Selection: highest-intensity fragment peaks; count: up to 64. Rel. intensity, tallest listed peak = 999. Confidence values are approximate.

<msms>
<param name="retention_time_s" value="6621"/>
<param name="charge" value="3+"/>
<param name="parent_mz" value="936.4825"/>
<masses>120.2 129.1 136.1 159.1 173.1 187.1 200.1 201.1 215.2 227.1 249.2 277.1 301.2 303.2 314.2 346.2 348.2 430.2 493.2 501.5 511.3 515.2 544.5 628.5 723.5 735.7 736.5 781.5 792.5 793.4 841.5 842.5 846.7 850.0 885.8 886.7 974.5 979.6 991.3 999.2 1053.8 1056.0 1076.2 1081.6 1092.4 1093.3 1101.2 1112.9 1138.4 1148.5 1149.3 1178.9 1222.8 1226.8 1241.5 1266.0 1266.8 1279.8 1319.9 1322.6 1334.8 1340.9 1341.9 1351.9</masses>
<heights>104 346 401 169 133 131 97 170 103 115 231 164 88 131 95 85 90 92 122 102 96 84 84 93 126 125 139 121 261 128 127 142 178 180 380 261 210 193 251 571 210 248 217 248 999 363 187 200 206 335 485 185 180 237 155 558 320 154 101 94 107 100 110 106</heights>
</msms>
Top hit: YISFLWQVADLGSSLNMPPLRDGAR as its M+1 isotope [30%]; YISFLWQ[+0.9840]VADLGSSLNMPPLRDGAR [5%]; something else [65%]
Identified fragments (top candidate): 120.2 [F immonium], 136.1 [Y immonium], 159.1 [W immonium], 249.2 [a2], 277.1 [b2], 303.2 [y3], 346.2 [b3-H2O], 493.2 [b4-H2O], 511.3 [b4], 792.5 [y15²⁺ or b6-H2O], 850.0 [y16²⁺], 885.8 [y17²⁺], 999.2 [y19²⁺], 1092.4 [y20²⁺], 1148.5 [y21²⁺], 1266.0 [y23²⁺], 1322.6 [y24²⁺]

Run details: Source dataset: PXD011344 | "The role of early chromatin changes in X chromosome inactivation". This sample is of Mus musculus origin. Recorded for this sample: strain: TX1072 female embryonic stem cell line or derived clone; material: embryonic stem cell nuclear extract; extract: anti-FLAG immunoprecipitation, on-bead digest. Protease used: trypsin. Fragmentation by HCD; spectra measured on Orbitrap Fusion. Fragments were measured at unit resolution, so match them within 0.5 m/z.